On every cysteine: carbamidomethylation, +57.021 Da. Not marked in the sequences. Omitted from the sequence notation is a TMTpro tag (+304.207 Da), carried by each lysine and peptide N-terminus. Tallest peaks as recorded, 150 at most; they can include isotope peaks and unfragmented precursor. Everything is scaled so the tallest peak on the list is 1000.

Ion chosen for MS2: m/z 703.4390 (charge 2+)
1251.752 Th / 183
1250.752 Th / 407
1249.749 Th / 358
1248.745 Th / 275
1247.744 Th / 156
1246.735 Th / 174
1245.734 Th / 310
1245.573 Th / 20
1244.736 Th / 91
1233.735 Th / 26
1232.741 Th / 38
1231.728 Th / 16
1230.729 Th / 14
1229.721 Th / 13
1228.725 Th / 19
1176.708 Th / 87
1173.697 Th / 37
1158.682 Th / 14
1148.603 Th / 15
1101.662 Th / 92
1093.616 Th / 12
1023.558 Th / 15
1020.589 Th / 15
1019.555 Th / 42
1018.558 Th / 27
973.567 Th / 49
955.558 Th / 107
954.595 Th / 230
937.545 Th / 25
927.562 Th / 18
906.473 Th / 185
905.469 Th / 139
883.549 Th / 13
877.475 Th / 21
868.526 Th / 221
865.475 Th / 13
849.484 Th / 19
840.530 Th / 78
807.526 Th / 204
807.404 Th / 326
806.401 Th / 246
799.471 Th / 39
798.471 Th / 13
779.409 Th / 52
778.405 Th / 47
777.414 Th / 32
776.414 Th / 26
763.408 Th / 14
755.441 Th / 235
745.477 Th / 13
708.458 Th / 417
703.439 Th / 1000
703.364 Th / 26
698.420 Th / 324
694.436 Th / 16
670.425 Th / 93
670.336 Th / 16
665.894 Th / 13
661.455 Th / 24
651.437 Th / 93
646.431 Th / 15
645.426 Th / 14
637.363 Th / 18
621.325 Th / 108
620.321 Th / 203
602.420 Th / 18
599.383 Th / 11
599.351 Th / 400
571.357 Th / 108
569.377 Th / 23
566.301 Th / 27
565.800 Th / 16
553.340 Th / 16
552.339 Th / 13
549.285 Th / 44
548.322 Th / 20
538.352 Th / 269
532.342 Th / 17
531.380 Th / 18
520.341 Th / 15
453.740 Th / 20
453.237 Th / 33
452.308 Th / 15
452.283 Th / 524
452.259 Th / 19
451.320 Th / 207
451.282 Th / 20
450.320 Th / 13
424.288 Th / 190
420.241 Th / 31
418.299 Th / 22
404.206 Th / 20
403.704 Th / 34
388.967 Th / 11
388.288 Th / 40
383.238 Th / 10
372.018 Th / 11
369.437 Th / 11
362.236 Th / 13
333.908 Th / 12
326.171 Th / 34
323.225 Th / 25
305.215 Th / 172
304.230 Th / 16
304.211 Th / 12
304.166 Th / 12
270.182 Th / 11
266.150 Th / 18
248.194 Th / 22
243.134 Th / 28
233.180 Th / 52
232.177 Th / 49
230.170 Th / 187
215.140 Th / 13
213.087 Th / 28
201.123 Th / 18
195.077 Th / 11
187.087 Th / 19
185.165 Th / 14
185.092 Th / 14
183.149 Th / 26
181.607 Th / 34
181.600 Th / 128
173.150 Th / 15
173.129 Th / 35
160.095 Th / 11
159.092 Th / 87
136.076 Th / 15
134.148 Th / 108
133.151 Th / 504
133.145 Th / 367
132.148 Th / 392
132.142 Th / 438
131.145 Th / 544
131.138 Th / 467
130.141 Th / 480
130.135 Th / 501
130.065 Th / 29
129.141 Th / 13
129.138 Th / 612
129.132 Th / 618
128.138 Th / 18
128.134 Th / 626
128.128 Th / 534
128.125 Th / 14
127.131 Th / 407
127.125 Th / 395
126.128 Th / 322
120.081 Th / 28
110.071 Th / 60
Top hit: FFVGLSK
Estimated confidence: confident
Elemental formula: C56[13C]14H110N10[15N]4O15 | Backbone bonds with an ion: 6 of 6 | Measured neutral mass: 1404.863 Da | Cleavage: one end was not made by the enzyme | Order not fixed by the main ion series: none
Ion assignments:
- F immonium, 120.081
- reporter ion, 126.128
- reporter ion, 127.125
- reporter ion, 127.131
- reporter ion, 128.125
- reporter ion, 128.128
- reporter ion, 128.134
- reporter ion, 128.138
- reporter ion, 129.132
- reporter ion, 129.138
- reporter ion, 129.141
- reporter ion, 130.135
- reporter ion, 130.141
- reporter ion, 131.138
- reporter ion, 131.145
- reporter ion, 132.142
- reporter ion, 132.148
- reporter ion, 133.145
- reporter ion, 133.151
- reporter ion, 134.148
- int LS-CO, 173.129
- int LS, 201.123
- int VGL, 270.182
- int FVG, 304.166
- intact tag, 305.215
- a1, 424.288
- y1, 451.320
- b1, 452.283
- y2-H2O, 520.341
- y2, 538.352
- a2, 571.357
- b2, 599.351
- y3, 651.437
- a3, 670.425
- precursor-H2O++, 694.436
- b3, 698.420
- precursor++, 703.439
- y4, 708.458
- b4, 755.441
- y5, 807.526
- a5, 840.530
- b5, 868.526
- a6, 927.562
- b6-H2O, 937.545
- y6, 954.595
- b6, 955.558

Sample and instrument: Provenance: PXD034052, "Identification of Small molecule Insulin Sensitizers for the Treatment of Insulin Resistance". Biological source: Mus musculus. Sample conditions: multiplex: pooled TMTpro-16plex channels of mixed experimental conditions. Proteolytic enzyme: trypsin. Acquired on Orbitrap Eclipse with HCD.